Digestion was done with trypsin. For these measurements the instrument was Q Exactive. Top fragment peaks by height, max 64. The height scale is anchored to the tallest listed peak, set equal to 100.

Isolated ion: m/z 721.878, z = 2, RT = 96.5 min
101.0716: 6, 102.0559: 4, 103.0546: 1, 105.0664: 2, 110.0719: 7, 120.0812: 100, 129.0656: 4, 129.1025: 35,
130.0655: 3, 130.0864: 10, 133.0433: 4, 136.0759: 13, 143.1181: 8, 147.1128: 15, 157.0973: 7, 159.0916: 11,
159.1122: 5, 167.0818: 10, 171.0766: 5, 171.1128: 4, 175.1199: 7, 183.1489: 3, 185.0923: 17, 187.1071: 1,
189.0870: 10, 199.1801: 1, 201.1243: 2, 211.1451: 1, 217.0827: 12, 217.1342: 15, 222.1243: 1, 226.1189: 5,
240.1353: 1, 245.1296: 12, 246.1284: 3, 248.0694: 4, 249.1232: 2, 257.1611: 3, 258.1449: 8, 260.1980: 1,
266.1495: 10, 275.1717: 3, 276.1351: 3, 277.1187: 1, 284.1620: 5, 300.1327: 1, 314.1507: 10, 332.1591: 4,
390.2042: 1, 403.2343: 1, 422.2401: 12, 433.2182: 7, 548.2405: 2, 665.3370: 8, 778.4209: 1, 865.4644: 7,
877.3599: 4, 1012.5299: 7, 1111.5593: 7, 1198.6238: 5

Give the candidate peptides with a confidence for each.
FPSVFSLGWFQK
Certainty: almost certain, 99%

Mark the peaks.
  147.1128 y1
  275.1717 y2
  422.2401 y3
  865.4644 y7
  1012.5299 y8
  1198.6238 y10
  245.1296 b2
  332.1591 b3
  665.3370 b6
  778.4209 b7
  129.1025 y1-H2O
  130.0864 y1-NH3
  257.1611 y2-H2O
  258.1449 y2-NH3
  314.1507 b3-H2O
  217.1342 a2
  143.1181 int(LG-CO)
  157.0973 int(PS-CO)
  159.1122 int(SV-CO)
  167.0818 int(PS-H2O)
  171.1128 int(LG)
  185.0923 int(PS)
  187.1071 int(SV)
  201.1243 int(SL)
  266.1495 int(PSV-H2O)
  276.1351 int(FQ)
  284.1620 int(PSV)
  101.0716 imm. Q
  120.0812 imm. F
  159.0916 imm. W

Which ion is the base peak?
The peak at m/z 120.0812 comes from imm. F, that is, the immonium ion of phenylalanine.

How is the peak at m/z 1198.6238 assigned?
m/z 1198.6238 is y10: the last 10 residues (SVFSLGWFQK), charge 1+.

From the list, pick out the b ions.
b2, b3, b6 and b7.